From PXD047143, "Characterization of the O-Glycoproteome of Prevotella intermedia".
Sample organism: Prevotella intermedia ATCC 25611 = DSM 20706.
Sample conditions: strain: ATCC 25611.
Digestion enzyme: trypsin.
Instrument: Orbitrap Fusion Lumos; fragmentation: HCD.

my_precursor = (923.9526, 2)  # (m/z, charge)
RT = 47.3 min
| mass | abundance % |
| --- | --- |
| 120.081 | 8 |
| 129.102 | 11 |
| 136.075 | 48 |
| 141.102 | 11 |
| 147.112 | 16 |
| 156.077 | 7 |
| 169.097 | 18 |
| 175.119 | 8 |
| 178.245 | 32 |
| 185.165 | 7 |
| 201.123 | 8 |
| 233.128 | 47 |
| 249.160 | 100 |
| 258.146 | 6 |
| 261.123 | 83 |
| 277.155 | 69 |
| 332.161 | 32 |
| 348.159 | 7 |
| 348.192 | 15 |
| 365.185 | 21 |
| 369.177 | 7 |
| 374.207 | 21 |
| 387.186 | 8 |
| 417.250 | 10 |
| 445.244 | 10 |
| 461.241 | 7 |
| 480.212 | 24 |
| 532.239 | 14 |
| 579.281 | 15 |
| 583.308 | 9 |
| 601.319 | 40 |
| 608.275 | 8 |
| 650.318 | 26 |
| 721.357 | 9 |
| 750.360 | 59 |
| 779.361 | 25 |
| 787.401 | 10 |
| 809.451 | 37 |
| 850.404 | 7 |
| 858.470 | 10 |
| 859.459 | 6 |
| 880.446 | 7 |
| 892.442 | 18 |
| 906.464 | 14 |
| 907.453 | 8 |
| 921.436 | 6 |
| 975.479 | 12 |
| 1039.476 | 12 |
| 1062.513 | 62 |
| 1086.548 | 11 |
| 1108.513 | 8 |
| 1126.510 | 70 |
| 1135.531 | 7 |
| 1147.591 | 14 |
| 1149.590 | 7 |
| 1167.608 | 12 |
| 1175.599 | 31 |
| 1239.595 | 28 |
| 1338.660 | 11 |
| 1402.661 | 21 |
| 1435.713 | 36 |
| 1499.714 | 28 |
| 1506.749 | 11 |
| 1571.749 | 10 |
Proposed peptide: YIAPYISM(+15.99)IEAVDSMK (near certain)
Modifications: oxidation on M8; Chemical formula: C83H131N17O26S2; Monoisotopic mass: 1845.8893 Da; Matched intensity: 73%; Precursor neutral mass: 1845.891 Da; Order not shown by the fragments: Y1-I2, S14-M15
Identified fragments: y1-H2O 129.102, imm(Y) 136.075, internal AP-CO 141.102, y1 147.112, internal AP 169.097, internal IS 201.123, a2 249.160, y2-NH3 261.123, b2 277.155, internal APY 332.161, y3-NH3 348.159, b3 348.192, y3 365.185, internal PYI 374.207, a4 417.250, b4 445.244, internal PYIS 461.241, y4 480.212, y5 579.281, internal PYISM(+15.99) 608.275, y6 650.318, internal PYISM(+15.99)I 721.357, y13 2+ 750.360, y7 779.361, y8 892.442, y9-CH4SO 975.479, y9 1039.476, y10-CH4SO 1062.513, y10 1126.510, y11-CH4SO 1175.599, y11 1239.595, y12-CH4SO 1338.660, y12 1402.661, y13-CH4SO 1435.713, y13 1499.714, y14-CH4SO 1506.749